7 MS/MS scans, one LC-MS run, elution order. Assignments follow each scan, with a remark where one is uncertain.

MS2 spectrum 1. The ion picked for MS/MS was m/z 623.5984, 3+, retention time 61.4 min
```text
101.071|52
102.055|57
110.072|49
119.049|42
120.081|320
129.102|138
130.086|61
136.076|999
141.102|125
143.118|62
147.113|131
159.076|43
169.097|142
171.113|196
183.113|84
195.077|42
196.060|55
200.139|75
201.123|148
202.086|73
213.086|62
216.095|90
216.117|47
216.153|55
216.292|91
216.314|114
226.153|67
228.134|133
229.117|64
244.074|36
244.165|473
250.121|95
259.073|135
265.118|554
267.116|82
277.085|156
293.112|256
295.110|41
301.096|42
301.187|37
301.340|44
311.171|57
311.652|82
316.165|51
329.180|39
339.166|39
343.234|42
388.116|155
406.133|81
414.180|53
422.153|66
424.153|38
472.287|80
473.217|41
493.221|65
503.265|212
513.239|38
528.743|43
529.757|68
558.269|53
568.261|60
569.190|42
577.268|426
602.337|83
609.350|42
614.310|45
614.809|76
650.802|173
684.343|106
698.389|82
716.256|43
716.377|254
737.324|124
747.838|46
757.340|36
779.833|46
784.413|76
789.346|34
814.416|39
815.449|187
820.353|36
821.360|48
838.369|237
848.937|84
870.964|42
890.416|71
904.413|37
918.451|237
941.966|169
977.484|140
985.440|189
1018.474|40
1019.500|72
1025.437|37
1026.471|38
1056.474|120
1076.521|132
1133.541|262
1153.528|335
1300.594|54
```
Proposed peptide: YEEM(ox)FPAFTDSRECK 99%
Elemental formula: C81H117N19O28S2
Monoisotopic mass: 1867.7757 Da
Fragment matches:
ion	m/z
imm. E	102.055
imm. F	120.081
y1-H2O	129.102
y1-NH3	130.086
imm. Y	136.076
int PA-CO	141.102
y1	147.113
int PA	169.097
y2	250.121
int EM(ox)-H2O	259.073
a2	265.118
int M(ox)F-CO	267.116
int EM(ox)	277.085
b2	293.112
int M(ox)F	295.110
y5 2+	311.652
int FPA	316.165
b3	422.153
int EM(ox)F	424.153
y8 2+	493.221
y9 2+	528.743
y10-H2O 2+	568.261
b4	569.190
y10 2+	577.268
y11 2+	650.802
b5	716.256
y6	737.324
y13-H2O 2+	779.833
y7-H2O	820.353
y7	838.369
y8	985.440
y9	1056.474
y10	1153.528
y11	1300.594

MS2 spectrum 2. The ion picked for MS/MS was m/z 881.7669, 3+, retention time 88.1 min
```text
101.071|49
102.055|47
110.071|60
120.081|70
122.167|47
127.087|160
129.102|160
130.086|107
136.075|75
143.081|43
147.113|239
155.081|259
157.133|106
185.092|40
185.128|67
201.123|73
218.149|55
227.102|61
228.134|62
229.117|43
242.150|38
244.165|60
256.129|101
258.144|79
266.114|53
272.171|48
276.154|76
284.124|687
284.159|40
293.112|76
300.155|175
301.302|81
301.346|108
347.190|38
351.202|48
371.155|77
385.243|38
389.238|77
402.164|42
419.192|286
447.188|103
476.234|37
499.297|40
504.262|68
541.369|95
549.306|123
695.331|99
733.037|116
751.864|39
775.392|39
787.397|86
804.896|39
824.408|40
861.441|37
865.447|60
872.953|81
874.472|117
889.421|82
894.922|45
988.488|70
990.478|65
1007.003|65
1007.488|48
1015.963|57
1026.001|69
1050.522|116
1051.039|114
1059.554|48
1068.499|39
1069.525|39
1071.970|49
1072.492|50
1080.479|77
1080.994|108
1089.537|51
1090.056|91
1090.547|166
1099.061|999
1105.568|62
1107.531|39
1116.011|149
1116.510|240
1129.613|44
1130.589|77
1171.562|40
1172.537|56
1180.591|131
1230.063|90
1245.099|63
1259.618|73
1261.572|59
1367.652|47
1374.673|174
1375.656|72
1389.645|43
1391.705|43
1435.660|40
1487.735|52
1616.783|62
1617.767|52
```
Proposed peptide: GPEYPSSSTSHRLDALDQLLEEAK 90%
Elemental formula: C113H179N31O42
Monoisotopic mass: 2642.2824 Da
Fragment matches:
ion	m/z
imm. Q	101.071
imm. E	102.055
imm. H	110.071
a2	127.087
y1-H2O	129.102
y1-NH3	130.086
imm. Y	136.075
y1	147.113
b2	155.081
y2-NH3	201.123
y2	218.149
a3	256.129
b3-H2O	266.114
b3	284.124
int LDA	300.155
y3	347.190
a4	419.192
b4	447.188
y4	476.234
y21 3+	787.397
y18 2+	1007.003
y19 2+	1050.522
y20-H2O 2+	1090.056
y20-NH3 2+	1090.547
y20 2+	1099.061
y10	1129.613
y21 2+	1180.591
y22 2+	1245.099
Looks chimeric with: SALRAFLDNAAEDLEK, charge 2, m/z 881.95; its peaks: y2 276.154, y3 389.238, b5 499.297, y4 504.262, b8 874.472, y8 889.421, b10 1059.554, b11 1130.589, b15 1616.783

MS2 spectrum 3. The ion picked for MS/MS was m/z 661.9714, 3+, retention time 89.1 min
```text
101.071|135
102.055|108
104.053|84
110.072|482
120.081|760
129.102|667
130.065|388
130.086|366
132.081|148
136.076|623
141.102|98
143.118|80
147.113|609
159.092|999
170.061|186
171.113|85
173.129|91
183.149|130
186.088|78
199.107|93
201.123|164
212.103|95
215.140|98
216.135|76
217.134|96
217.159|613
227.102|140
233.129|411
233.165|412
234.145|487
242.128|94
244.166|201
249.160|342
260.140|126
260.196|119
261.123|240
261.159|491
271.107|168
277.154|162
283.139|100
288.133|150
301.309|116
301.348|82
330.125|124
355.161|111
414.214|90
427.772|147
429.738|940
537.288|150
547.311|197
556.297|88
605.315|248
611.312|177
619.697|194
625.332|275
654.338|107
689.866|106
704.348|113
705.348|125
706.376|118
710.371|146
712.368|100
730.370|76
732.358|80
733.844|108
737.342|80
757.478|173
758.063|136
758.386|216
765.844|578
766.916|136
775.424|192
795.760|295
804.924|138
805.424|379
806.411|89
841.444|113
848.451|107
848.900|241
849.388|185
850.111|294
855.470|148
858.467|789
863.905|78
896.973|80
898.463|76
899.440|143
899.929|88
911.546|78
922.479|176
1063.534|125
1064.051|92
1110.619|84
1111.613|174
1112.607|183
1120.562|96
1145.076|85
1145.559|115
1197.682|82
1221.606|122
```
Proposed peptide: WTSSDWTFDPRELESK 99%
Elemental formula: C89H126N22O30
Monoisotopic mass: 1982.9010 Da
Fragment matches:
ion	m/z
imm. E	102.055
imm. F	120.081
y1-H2O	129.102
y1-NH3	130.086
y1	147.113
imm. W	159.092
y2-H2O	216.135
y2	234.145
a2	260.140
b2	288.133
y7 2+	429.738
y5	605.315
y10 2+	611.312
int PRELE	625.332
y11 2+	704.348
y7-NH3	841.444
y14 2+	848.900
y7	858.467
y9	1120.562
y10	1221.606

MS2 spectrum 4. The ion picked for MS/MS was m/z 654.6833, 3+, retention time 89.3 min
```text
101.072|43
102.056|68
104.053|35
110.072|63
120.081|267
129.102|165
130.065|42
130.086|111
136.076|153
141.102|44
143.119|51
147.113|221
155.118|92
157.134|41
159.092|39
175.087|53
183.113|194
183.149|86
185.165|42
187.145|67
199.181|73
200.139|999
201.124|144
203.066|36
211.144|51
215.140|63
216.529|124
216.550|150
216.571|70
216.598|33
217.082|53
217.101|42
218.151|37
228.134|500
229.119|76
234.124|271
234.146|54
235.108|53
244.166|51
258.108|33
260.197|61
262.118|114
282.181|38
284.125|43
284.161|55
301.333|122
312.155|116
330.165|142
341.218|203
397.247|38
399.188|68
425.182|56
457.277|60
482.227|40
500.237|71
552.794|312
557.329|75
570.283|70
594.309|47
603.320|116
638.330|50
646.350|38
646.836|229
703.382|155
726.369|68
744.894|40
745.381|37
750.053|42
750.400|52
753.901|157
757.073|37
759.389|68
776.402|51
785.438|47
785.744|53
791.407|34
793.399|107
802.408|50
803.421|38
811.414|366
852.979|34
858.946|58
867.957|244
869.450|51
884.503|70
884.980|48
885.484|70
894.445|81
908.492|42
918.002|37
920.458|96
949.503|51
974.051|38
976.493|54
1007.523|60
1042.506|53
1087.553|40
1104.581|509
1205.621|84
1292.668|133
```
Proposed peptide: NLIDTLSTPLTGRMAGSSK 99%
Elemental formula: C82H144N24O29S
Monoisotopic mass: 1961.0252 Da
Fragment matches:
ion	m/z
imm. M	104.053
y1-H2O	129.102
y1-NH3	130.086
y1	147.113
int LS-H2O	183.113
int PL-CO	183.149
int TL-CO	187.145
a2	200.139
int LS	201.124
int PL	211.144
int TL	215.140
int DT	217.082
b2	228.134
int ID	229.119
y2	234.146
int IDT-H2O	312.155
int IDT	330.165
b3	341.218
y11 2+	552.794
y12-H2O 2+	594.309
y12 2+	603.320
y13-NH3 2+	638.330
y13 2+	646.836
y14 2+	703.382
y15-H2O 2+	744.894
y15-NH3 2+	745.381
y15 2+	753.901
y8	793.399
y16-H2O 2+	802.408
y16 2+	811.414
y17-H2O 2+	858.946
y17 2+	867.957
y9	894.445
y10	1007.523
y11-NH3	1087.553
y11	1104.581
y12	1205.621
y13	1292.668

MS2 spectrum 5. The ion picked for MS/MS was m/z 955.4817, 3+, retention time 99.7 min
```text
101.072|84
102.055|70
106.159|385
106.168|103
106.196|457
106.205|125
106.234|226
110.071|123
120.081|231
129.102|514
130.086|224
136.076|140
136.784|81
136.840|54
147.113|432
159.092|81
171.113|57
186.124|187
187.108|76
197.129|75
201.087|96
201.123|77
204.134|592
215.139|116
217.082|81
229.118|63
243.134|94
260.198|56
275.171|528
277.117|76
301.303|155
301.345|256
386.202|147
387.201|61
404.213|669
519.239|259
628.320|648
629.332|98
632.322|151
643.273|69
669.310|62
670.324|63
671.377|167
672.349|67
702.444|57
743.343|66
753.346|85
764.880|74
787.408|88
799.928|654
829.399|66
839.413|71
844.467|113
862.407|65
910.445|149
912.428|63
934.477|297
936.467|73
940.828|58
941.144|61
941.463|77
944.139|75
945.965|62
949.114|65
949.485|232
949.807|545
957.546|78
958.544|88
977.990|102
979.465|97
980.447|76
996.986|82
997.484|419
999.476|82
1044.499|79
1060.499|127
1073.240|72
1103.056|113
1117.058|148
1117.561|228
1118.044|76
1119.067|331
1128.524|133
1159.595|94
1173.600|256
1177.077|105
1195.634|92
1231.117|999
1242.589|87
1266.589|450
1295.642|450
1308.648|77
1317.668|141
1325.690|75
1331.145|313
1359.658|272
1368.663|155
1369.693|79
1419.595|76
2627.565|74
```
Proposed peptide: GWLRDPNASPGDAGEQAIRQILDEAGK 99%
Elemental formula: C122H194N38O42
Monoisotopic mass: 2863.4213 Da
Fragment matches:
ion	m/z
imm. Q	101.072
imm. E	102.055
y1-H2O	129.102
y1-NH3	130.086
y1	147.113
imm. W	159.092
y2-H2O	186.124
y2-NH3	187.108
int EA	201.087
int LD-CO	201.123
y2	204.134
int LD	229.118
y3	275.171
y4-H2O	386.202
y4	404.213
y5	519.239
b5	628.320
y6	632.322
b13 2+	669.310
y12 2+	671.377
b15-H2O 2+	753.346
y15 2+	799.928
b7	839.413
b8	910.445
y18 2+	934.477
y26 3+	936.467
precursor-H2O 3+	949.485
precursor-NH3 3+	949.807
y19 2+	977.990
b9-H2O	979.465
b9-NH3	980.447
b9	997.484
b21 2+	1117.058
b21 2+ 13C	1117.561
y22 2+	1119.067
b22 2+	1173.600
b23 2+	1231.117
b12	1266.589
b24 2+	1295.642
b25 2+	1331.145
b26 2+	1359.658

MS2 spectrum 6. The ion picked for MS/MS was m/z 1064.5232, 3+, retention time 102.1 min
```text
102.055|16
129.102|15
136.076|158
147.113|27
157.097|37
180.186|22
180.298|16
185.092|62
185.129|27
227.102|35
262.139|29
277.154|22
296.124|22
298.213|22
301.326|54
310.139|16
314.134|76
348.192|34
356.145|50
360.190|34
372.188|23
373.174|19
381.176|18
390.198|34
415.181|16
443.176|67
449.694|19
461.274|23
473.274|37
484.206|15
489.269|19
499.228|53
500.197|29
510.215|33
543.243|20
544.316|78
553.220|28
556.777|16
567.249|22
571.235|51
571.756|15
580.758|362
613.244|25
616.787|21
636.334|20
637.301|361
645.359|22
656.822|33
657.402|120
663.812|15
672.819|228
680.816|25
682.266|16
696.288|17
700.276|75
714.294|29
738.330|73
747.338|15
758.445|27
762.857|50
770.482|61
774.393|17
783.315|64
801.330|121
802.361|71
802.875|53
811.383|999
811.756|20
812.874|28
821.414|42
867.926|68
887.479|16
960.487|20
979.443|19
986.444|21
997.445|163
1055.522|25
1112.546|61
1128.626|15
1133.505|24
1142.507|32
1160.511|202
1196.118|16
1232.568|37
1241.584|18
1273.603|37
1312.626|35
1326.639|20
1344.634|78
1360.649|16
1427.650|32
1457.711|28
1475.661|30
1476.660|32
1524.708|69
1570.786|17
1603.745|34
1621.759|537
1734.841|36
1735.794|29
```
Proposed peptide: SPEEGAETPVYLALLPPDAEGPHGQFVQDK 65% / PSEEGAETPVYLALLPPDAEGPHGQFVQDK 30%
Fragment matches (best match):
ion	m/z
imm. E	102.055
y1-H2O	129.102
imm. Y	136.076
y1	147.113
a2	157.097
b2	185.092
int LA	185.129
int PE	227.102
y2	262.139
int YL	277.154
b3-H2O	296.124
int LAL	298.213
int PPD	310.139
b3	314.134
int YLA	348.192
int PEE	356.145
int PVY	360.190
y3-H2O	372.188
y3-NH3	373.174
int PPDA	381.176
y3	390.198
a4	415.181
b4	443.176
int YLAL	461.274
int PVYL	473.274
int PEEGA	484.206
y4	489.269
b5	500.197
int PPDAE	510.215
a6	543.243
int PVYLA	544.316
b6-H2O	553.220
y10 2+	556.777
b6	571.235
int PEEGAE	613.244
y5	636.334
y12 2+	656.822
b7-H2O	682.266
b7	700.276
y14 2+	762.857
b8-H2O	783.315
b8	801.330
y15-NH3 2+	802.875
y15 2+	811.383
y7	821.414
y16 2+	867.926
b10-H2O	979.443
b10	997.445
y9	1055.522
y10	1112.546
b11-H2O	1142.507
b11	1160.511
y22 2+	1196.118
y11	1241.584
b12	1273.603
y12	1312.626
b13	1344.634
y13	1427.650
b14	1457.711
y14	1524.708
b15	1570.786
y15-H2O	1603.745
y15	1621.759
y16	1734.841

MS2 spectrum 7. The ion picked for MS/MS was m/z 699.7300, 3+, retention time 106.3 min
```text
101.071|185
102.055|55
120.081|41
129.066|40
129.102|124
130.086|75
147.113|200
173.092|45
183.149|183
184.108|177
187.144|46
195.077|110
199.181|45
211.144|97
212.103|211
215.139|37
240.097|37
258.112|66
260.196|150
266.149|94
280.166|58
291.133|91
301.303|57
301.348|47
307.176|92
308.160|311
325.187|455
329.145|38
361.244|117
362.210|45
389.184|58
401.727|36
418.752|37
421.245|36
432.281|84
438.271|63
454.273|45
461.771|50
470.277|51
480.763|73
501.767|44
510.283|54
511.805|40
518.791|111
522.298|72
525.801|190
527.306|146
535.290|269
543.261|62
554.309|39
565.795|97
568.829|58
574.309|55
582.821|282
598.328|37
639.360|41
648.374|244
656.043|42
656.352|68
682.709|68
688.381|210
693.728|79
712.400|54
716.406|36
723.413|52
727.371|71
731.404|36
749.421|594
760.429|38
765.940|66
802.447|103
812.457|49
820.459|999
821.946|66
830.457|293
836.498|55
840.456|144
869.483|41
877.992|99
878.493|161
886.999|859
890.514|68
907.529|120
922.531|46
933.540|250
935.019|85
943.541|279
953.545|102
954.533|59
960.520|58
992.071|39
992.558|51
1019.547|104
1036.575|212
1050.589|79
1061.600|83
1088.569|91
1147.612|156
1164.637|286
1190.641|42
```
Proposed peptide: NPILERLAEQIATLCATLK 99%
Elemental formula: C92H161N25O28S
Monoisotopic mass: 2096.1664 Da
Fragment matches:
ion	m/z
imm. Q	101.071
imm. E	102.055
y1-H2O	129.102
y1-NH3	130.086
y1	147.113
int AT	173.092
int PI-CO	183.149
a2	184.108
int TL-CO	187.144
b2-NH3	195.077
int PI	211.144
b2	212.103
int TL	215.139
y2	260.196
b3-H2O	307.176
b3-NH3	308.160
b3	325.187
int AEQ	329.145
y3	361.244
b6 2+	362.210
int ATLC	389.184
y8-H2O 2+	401.727
b7 2+	418.752
b4-NH3	421.245
y4	432.281
b4	438.271
b8 2+	454.273
b9-NH3 2+	510.283
b9 2+	518.791
y10-H2O 2+	522.298
y5	535.290
b10-NH3 2+	574.309
b10 2+	582.821
b11 2+	639.360
y6	648.374
precursor-H2O 3+	693.728
b13-H2O 2+	716.406
b6	723.413
y7-H2O	731.404
y7	749.421
y14 2+	765.940
y8-H2O	802.447
y8	820.459
y15-NH3 2+	821.946
y15 2+	830.457
b7	836.498
y16-H2O 2+	877.992
y16-NH3 2+	878.493
y16 2+	886.999
b8-NH3	890.514
b8	907.529
y9	933.540
y17-NH3 2+	935.019
y17 2+	943.541
y18 2+	992.071
b9-NH3	1019.547
b9	1036.575
y10	1061.600
b10-NH3	1147.612
b10	1164.637
y11	1190.641

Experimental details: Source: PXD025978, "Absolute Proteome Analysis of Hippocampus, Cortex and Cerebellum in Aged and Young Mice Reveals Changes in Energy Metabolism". The sample comes from Mus musculus. Sample details: strain: C57BL/10J; extract: SDS lysate, MED FASP LysC and trypsin digest. The digesting enzyme was trypsin. Instrument: Q Exactive HF; fragmentation: HCD.